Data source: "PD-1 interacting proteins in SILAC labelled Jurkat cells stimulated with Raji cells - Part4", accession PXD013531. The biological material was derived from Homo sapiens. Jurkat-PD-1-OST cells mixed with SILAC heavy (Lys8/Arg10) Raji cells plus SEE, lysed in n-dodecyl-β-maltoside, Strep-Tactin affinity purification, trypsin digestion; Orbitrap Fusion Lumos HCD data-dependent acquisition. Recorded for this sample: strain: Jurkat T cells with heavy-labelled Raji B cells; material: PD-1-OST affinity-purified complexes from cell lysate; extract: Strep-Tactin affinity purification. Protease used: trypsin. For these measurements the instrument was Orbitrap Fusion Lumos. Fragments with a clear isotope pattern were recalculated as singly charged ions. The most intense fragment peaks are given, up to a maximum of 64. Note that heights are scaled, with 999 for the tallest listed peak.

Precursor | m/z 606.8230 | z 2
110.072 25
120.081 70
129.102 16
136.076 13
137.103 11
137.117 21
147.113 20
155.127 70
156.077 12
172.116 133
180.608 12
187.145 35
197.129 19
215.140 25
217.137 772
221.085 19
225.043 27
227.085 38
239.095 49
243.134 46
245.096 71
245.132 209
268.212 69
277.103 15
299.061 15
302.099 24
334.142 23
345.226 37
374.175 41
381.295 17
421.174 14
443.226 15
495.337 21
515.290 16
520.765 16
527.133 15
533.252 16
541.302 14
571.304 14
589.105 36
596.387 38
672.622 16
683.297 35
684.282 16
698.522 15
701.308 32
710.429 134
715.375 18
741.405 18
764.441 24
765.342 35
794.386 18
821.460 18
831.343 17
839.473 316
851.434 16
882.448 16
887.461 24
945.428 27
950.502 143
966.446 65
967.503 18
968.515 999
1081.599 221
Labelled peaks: y1-H2O = 137.117, y1 = 155.127, internal-LE-CO = 215.140, a2 = 217.137, internal-LE = 243.134, b2 = 245.132, y2 = 268.212, b3 = 374.175, y3 = 381.295, internal-NTNI = 443.226, y4 = 495.337, y9(2+) = 541.302, y5 = 596.387, y6 = 710.429, y7-H2O = 821.460, y7 = 839.473, b8 = 945.428, y8-H2O = 950.502, y8 = 968.515, y9 = 1081.599
Proposed peptides:
1) MLEENTNILK(+8) (confidence 0.99)
Mods: a heavy SILAC label on K10; Theoretical neutral mass: 1211.6311 Da; Mass error: +0.3 ppm; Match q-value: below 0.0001; Source protein: Tropomodulin-3 (TMOD3, Q9NYL9); Taxon: Homo sapiens; Observed mass: 1211.631 Da; Residues the ladder does not order: none